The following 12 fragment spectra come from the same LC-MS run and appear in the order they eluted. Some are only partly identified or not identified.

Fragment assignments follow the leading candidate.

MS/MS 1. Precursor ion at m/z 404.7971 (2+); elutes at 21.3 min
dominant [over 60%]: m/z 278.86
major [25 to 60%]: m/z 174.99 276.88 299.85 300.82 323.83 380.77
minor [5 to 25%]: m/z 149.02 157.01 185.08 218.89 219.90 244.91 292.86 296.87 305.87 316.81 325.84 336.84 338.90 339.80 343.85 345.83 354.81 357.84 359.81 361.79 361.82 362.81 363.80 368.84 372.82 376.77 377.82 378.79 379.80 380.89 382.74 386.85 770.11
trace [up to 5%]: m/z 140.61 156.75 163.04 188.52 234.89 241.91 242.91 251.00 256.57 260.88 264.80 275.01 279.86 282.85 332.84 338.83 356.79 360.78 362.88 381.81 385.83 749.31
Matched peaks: nothing assigned
Top candidate: unidentified

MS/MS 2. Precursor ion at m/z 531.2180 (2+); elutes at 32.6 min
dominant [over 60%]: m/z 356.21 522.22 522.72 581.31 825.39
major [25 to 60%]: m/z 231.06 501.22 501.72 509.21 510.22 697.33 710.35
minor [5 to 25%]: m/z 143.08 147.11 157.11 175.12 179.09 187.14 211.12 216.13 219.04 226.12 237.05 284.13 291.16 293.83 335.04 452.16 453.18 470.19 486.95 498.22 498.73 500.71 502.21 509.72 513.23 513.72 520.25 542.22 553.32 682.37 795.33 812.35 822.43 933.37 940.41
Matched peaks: 237.05 y2 +DC | 933.37 y8 | 356.21 b4 | 581.31 b6 +PQ | 291.16 b6++ | 710.35 b7 +E | 825.39 b8 +D | 940.41 b9 +D | 219.04 y2-H2O | 553.32 a6 | 522.22 precursor-H2O++ | 522.72 precursor-NH3++ | 143.08 internal AA | 226.12 internal PQ | 231.06 internal DD
Top candidate: GAARPQEDDC (prob. 75%); other (prob. 25%)

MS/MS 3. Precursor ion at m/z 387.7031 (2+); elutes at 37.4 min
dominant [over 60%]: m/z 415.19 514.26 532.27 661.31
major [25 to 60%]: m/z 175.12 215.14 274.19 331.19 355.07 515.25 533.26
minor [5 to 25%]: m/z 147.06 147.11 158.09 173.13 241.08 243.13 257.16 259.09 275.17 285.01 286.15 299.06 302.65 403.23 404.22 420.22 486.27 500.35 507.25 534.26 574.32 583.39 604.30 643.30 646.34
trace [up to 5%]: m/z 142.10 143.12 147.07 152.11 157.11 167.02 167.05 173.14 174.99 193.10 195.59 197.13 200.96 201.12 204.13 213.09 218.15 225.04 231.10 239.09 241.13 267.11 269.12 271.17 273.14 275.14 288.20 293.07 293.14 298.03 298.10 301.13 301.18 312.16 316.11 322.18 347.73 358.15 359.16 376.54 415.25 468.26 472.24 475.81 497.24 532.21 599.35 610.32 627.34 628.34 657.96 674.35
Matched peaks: 147.11 y1 +K | 204.13 y2 +G | 403.23 y4 +AQ | 532.27 y5 +E | 661.31 y6 +E | 243.13 b2 +LE | 514.26 y5-H2O | 643.30 y6-H2O | 215.14 a2
Top candidate: LEEAQGK (prob. 40%); IEDQAAK (prob. 15%); other (prob. 45%)
More than one peptide fits the precursor and some of the fragments.

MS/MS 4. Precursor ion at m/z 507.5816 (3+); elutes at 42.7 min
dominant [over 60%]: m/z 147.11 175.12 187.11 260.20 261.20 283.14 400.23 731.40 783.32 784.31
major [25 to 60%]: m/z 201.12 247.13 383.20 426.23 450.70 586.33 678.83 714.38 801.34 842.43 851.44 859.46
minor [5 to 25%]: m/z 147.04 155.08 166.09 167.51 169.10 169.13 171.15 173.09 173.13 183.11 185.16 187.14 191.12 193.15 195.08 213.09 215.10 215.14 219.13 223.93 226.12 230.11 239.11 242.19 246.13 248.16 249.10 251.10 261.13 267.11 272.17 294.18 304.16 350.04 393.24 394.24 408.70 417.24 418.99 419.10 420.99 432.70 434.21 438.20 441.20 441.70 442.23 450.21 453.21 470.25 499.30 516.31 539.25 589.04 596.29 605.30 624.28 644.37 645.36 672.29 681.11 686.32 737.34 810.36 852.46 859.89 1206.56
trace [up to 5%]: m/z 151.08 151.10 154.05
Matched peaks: nothing assigned
Top candidate: none found

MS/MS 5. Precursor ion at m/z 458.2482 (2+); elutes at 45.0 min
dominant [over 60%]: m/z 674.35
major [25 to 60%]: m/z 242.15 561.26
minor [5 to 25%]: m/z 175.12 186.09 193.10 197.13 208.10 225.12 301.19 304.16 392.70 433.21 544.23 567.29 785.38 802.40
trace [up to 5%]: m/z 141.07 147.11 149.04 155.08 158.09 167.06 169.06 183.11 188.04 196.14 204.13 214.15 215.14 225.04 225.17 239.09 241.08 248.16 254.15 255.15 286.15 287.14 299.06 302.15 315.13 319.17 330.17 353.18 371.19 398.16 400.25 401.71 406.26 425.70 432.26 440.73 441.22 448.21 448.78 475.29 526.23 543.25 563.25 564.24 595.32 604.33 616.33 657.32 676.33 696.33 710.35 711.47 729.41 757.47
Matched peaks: 175.12 y1 +R | 304.16 y2 +E | 433.21 y3 +E | 561.26 y4 +Q | 674.35 y5 +L | 802.40 y6 +Q | 401.71 y6++ | 242.15 b2 +LQ | 158.09 y1-NH3 | 286.15 y2-H2O | 287.14 y2-NH3 | 543.25 y4-H2O | 544.23 y4-NH3 | 657.32 y5-NH3 | 785.38 y6-NH3 | 392.70 y6-H2O++ | 225.12 b2-NH3 | 214.15 a2
Top candidate: LQLQEER (prob. 98%)
Elemental formula: C38H66N12O14; Organism: Rattus norvegicus

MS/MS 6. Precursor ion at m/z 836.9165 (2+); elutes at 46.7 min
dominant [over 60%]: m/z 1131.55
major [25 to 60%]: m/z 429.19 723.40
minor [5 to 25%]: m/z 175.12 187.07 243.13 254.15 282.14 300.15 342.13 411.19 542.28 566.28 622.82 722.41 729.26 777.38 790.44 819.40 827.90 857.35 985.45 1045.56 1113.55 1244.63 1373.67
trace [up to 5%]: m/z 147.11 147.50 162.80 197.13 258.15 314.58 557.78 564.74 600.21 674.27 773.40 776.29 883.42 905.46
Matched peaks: 147.11 y1 +K | 790.44 y6 | 905.46 y7 +D | 1131.55 y9 +PE | 566.28 y9++ | 1244.63 y10 +L | 622.82 y10++ | 1373.67 y11 +E | 187.07 b2 +EG | 300.15 b3 +L | 429.19 b4 +E | 542.28 b5 +L | 773.40 y6-NH3 | 1113.55 y9-H2O | 282.14 b3-H2O | 411.19 b4-H2O | 827.90 precursor-H2O++ | 243.13 internal LE | 258.15 internal EK | 342.13 internal PED | 600.21 internal PEDEE | 729.26 internal PEDEEE
Top candidate: EGLELPEDEEEKKK (prob. 95%)
Elemental formula: C71H117N17O29

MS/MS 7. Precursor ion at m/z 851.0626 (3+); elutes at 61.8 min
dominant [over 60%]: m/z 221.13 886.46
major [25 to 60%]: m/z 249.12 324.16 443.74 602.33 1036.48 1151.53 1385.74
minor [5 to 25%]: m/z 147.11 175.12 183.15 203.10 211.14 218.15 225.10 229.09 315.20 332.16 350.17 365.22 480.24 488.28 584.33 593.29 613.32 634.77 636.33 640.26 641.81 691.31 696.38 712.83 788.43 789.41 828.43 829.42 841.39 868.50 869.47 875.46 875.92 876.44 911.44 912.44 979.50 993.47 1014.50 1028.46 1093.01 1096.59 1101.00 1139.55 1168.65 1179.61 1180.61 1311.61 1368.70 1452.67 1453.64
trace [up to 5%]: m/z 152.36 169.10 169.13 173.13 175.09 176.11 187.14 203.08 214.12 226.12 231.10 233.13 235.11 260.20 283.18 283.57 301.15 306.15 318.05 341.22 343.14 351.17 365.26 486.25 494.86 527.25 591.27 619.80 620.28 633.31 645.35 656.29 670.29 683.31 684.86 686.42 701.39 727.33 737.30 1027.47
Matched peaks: nothing assigned
Top candidate: none found

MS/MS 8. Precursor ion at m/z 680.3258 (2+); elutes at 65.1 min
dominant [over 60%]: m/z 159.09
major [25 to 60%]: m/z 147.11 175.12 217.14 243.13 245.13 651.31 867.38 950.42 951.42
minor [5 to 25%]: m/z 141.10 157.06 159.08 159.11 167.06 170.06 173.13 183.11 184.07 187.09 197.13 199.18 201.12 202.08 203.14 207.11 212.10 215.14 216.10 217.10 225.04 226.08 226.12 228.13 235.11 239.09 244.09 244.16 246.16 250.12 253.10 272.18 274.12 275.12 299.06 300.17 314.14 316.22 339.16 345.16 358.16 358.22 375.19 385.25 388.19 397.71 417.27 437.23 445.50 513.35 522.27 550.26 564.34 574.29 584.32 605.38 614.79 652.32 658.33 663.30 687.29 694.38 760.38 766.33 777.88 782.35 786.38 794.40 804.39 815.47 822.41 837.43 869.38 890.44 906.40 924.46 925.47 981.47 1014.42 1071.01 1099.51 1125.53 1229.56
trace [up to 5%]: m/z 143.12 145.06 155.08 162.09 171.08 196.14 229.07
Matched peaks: nothing assigned
Top candidate: no reliable match

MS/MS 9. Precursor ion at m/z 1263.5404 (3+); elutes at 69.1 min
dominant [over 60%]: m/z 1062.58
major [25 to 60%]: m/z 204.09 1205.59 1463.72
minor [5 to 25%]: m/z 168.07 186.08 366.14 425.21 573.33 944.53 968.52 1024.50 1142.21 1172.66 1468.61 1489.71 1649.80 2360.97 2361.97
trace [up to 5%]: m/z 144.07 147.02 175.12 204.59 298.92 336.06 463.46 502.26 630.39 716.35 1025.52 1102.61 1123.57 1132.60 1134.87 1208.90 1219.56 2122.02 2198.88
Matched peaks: nothing assigned
Top candidate: no peptide assigned

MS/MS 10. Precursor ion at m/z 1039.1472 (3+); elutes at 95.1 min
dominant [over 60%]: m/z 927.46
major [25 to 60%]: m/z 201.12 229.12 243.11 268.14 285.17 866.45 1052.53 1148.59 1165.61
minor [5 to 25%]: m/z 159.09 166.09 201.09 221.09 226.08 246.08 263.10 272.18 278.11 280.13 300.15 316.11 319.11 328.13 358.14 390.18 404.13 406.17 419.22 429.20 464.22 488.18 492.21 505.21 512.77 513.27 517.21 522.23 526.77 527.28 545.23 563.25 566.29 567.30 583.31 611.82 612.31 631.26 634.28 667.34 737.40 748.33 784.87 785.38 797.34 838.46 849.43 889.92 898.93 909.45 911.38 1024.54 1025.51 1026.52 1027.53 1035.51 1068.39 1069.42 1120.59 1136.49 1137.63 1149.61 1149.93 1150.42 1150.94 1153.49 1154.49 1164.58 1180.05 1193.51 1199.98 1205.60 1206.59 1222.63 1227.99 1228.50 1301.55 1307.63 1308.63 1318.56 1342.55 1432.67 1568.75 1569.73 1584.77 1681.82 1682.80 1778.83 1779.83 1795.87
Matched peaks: nothing assigned
Top candidate: no confident match

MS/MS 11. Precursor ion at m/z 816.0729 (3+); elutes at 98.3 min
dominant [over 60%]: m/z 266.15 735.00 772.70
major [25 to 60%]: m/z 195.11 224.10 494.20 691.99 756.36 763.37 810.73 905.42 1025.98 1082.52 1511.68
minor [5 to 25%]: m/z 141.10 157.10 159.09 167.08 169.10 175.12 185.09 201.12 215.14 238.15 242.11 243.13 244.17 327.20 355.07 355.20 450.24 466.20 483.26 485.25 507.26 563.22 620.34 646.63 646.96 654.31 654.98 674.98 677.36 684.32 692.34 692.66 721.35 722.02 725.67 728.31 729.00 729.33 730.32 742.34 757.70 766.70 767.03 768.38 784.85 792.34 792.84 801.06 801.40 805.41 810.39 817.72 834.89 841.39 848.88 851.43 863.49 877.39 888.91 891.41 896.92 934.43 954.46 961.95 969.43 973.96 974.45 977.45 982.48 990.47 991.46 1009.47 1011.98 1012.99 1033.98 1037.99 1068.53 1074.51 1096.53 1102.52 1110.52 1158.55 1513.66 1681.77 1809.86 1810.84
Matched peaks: nothing assigned
Top candidate: not identified

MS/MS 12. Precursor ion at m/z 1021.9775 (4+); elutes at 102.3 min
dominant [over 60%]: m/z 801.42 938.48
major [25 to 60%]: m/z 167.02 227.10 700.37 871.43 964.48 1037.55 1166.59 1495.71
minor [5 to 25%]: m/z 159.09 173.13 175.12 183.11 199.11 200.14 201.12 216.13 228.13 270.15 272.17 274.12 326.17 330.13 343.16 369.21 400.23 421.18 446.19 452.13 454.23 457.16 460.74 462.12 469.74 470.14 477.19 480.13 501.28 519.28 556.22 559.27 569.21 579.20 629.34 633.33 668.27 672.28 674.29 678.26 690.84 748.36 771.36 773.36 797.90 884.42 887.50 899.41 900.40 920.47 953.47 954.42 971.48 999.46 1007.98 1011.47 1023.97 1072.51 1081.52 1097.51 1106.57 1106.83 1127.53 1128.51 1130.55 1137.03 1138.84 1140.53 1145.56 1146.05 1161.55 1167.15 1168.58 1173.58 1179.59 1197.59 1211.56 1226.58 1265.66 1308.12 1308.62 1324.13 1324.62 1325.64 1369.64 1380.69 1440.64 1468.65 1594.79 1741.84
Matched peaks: nothing assigned
Top candidate: no confident match

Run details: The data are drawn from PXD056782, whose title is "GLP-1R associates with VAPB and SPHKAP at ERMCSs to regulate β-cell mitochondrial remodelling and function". The material is from Rattus norvegicus. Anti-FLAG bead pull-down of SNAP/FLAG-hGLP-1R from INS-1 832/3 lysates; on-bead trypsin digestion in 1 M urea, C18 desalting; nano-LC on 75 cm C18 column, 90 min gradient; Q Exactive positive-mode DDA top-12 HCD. Sample details: material: beta cell line (insulinoma cells); extract: anti-FLAG co-immunoprecipitate, on-bead tryptic digest. Digest: trypsin. Spectra from Q Exactive, fragmentation method HCD.